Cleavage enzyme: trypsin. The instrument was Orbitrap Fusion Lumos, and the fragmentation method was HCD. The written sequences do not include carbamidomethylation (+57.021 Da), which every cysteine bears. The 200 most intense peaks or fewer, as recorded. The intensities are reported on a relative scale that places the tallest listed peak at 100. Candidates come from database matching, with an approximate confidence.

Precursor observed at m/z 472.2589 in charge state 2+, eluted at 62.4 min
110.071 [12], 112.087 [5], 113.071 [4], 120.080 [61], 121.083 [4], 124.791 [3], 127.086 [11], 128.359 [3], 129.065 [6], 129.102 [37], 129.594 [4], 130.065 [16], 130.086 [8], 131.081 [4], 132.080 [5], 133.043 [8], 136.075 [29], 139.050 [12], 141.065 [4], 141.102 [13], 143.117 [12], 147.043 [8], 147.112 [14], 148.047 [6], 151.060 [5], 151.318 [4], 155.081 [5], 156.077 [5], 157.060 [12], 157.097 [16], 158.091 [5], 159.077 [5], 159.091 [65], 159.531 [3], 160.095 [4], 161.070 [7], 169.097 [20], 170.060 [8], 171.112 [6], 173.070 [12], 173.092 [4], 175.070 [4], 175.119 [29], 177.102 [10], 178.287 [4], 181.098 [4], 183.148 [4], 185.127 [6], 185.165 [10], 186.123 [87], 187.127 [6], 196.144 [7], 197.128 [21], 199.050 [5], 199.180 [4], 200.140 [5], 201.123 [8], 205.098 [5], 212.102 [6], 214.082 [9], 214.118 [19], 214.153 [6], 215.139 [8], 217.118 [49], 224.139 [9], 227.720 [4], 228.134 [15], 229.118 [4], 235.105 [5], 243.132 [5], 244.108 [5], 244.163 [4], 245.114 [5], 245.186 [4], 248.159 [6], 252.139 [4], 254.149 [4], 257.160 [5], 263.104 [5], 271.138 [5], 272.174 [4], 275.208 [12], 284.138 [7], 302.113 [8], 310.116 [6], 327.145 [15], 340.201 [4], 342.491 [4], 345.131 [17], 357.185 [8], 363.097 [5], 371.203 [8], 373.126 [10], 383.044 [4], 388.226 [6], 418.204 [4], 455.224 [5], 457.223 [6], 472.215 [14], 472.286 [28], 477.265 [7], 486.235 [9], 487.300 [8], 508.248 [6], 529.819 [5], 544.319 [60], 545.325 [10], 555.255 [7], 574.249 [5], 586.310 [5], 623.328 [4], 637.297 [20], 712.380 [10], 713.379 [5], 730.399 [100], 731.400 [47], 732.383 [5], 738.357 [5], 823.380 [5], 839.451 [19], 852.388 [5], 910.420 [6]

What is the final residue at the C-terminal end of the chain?
The residue is arginine (R).

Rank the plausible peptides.
NVWGVNVR
Est. probability: 98%

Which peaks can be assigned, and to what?
Imm-R-NH3	112.09
y1-NH3	158.09
Imm-W	159.09
Imm-W isotope	160.10
y1	175.12
a2	186.12
a2 isotope	187.13
b2	214.12
y2-NH3	257.16
int GVN	271.14
y6-NH3 2+	357.19
y3-NH3	371.20
y3	388.23
b4	457.22
y4	487.30
y5	544.32
y5 isotope	545.33
y6	730.40
y6 isotope	731.40

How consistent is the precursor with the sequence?
Theory gives m/z 472.2591; the error is then -0.3 ppm.

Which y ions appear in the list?
y1, y3, y4, y5 and y6.

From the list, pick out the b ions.
b2 and b4.